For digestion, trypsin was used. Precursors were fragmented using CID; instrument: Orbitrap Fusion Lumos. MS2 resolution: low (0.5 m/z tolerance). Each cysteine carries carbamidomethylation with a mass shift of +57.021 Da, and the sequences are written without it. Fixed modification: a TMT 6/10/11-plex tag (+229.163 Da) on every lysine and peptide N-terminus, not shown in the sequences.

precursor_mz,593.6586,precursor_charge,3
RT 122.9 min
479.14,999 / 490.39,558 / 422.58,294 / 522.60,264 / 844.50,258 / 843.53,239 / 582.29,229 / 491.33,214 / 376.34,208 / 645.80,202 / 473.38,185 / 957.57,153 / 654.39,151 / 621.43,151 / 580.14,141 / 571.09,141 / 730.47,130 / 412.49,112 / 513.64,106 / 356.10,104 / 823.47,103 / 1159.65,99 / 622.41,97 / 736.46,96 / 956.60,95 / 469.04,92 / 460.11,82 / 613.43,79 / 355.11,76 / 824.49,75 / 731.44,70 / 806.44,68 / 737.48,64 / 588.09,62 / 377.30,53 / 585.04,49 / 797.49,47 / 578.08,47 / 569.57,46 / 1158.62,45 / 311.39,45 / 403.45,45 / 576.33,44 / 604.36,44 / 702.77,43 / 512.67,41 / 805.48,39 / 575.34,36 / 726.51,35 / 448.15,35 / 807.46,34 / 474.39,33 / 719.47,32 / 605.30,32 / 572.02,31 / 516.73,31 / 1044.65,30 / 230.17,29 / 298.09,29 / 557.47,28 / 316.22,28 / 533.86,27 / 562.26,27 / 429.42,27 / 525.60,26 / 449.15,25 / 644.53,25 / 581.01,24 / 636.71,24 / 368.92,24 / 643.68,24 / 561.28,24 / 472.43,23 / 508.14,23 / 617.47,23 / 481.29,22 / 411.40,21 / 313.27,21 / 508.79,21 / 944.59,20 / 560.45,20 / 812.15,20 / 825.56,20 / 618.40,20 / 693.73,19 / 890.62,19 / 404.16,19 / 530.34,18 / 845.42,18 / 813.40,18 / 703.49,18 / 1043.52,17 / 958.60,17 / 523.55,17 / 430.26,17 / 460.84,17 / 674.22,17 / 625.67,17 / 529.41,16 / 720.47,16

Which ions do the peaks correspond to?
ion	m/z
b(6) 2+	479.14
y(2)	490.39
b(5) 2+	422.58
b(7) 2+	522.60
b(5)	843.53
y(8) 2+	582.29
y(2) isotope	491.33
y(1)	376.34
y(2)-NH3	473.38
y(3)	621.43
b(8) 2+	580.14
b(8)-H2O 2+	571.09
b(4)	730.47
y(5) 2+	412.49
b(7)-H2O 2+	513.64
y(5)	823.47
y(4)	736.46
b(6)	956.60
y(6) 2+	469.04
b(4) isotope	731.44
y(1) isotope	377.30
b(8)	1158.62
y(3)-NH3	604.36
y(5)-H2O	805.48
y(2)-NH3 isotope	474.39
b(3)	617.47

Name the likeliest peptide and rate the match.
EEEILLSDMNK
ID confidence: very strong, 99%
Next best: -

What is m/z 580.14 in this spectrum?
Ion b(8) 2+ is the peak at m/z 580.14: the first 8 residues (EEEILLSD), charge 2+.

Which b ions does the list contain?
b3, b4, b5, b6, b7 and b8.

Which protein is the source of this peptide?
Bifunctional 3'-5' exonuclease/ATP-dependent helicase WRN (WRN, Q14191), residues 242 to 252.

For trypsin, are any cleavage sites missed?
Zero missed sites.